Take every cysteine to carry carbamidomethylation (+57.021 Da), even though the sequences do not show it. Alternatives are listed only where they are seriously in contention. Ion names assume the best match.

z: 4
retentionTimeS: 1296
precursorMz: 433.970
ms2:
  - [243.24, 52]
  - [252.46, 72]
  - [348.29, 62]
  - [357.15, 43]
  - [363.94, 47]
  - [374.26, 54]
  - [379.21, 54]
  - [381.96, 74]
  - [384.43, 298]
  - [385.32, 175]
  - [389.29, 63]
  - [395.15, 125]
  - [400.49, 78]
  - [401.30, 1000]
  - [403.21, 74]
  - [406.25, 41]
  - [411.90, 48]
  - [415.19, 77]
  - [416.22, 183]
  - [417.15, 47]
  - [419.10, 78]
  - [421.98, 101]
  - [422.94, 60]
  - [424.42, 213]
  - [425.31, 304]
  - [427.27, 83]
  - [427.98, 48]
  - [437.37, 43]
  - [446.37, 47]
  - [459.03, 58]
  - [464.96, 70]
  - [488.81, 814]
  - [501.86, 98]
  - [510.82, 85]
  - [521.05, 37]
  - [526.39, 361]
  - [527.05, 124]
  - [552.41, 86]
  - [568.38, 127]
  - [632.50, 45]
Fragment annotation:
* 389.29 = y3
* 395.15 = y7^2
* 384.43 = y11^3
* 416.22 = b6^2
* 501.86 = b9^2
* 552.41 = b10^2
ID: ELPY(ph)TFGGGTKLEIK
Reliability: 0.50
Could also be: ELPYT(ph)FGGGTKLEIK (prob. 0.35)
Too few site-determining ions to place the modification firmly.
Neutral mass: 1731.851 Da

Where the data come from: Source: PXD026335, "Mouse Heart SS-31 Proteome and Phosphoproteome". Organism: Mus musculus. Protease: trypsin. Method used for fragmentation: CID. The fragment scans are low resolution (about ±0.5 m/z).